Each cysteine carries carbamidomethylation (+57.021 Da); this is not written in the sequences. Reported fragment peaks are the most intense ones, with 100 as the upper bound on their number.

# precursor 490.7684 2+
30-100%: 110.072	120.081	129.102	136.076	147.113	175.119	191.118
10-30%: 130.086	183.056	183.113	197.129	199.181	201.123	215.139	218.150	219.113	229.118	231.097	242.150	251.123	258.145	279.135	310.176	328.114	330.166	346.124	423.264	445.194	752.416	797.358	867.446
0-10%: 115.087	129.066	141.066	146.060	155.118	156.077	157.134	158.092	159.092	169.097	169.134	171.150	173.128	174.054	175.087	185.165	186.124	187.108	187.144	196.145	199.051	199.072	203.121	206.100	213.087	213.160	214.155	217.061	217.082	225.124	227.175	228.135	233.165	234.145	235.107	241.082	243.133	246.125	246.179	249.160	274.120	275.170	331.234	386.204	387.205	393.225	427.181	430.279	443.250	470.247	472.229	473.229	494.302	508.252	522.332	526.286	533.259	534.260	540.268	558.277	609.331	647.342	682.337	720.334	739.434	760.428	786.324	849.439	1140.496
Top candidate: IDTEVLYK
Posterior probability: 99%
Modifications: none
Formula: C45H73N9O15
Cleavages seen: 7 of 7
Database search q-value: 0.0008
Interpreted peaks: [(129.102, "y1-H2O+"), (130.086, "y1-NH3+"), (136.076, "immonium Y"), (147.113, "y1+"), (201.123, "a2+"), (229.118, "b2+"), (310.176, "y2+"), (328.114, "internal DTE-H2O"), (330.166, "b3+"), (346.124, "internal DTE"), (423.264, "y3+"), (443.250, "internal TEVL"), (445.194, "internal DTEV"), (522.332, "y4+"), (540.268, "b5-H2O+"), (558.277, "b5+"), (752.416, "y6+"), (849.439, "y7-H2O+"), (867.446, "y7+")]

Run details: The study covers Spodoptera frugiperda and Trichoplusia ni. Sample details: strain: Sf21; material: cells; extract: tryptic peptides, high pH reversed-phase prefractionated; method: MaxQuant Andromeda peak list, HCD FTMS. enzyme=trypsin. Charge deconvolution was applied to those fragments whose charge was readable.